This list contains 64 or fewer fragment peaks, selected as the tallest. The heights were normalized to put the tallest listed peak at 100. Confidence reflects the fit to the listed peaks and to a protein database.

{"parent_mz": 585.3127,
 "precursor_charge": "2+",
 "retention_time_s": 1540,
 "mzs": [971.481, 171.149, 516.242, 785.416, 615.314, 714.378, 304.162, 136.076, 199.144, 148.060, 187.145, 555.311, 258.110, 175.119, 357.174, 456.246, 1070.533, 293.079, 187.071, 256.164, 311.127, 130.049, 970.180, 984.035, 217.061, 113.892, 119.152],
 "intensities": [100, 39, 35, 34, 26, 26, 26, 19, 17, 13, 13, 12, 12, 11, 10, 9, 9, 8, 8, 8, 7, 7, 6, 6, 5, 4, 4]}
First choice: VVGEAVVPDER (0.99)
Modified residues: none
Molecular formula: C50H84N14O18
Precursor mass error: +1.7 ppm
Intensity explained: 79%
Backbone bonds with an ion: 8 of 10
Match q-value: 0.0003
Protein match: Ribosome-binding ATPase YchF (ychF, A0A0D8FXZ4)
Location: 39-49
Protein's organism: Ferrimicrobium acidiphilum
Measured neutral mass: 1168.611 Da
Cleavage: one end was not made by the enzyme
Residues whose order the peaks leave open: P8-D9
Peak labels: y1 (175.119) | y2 (304.162) | y4 (516.242) | y5 (615.314) | y6 (714.378) | y7 (785.416) | y9 (971.481) | b2 (199.144) | b3 (256.164) | b5 (456.246) | b6 (555.311) | a2 (171.149) | internal GE (187.071) | internal GEA (258.110) | internal VGEA (357.174)

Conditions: The biological material was derived from Ferrimicrobium acidiphilum DSM 19497. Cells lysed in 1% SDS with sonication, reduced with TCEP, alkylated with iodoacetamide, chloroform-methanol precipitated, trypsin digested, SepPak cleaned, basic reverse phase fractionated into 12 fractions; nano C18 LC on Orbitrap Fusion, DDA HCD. Recorded for this sample: strain: DSM 19497; material: cells. The protease here was trypsin. Recorded with HCD fragmentation (instrument: Orbitrap Fusion).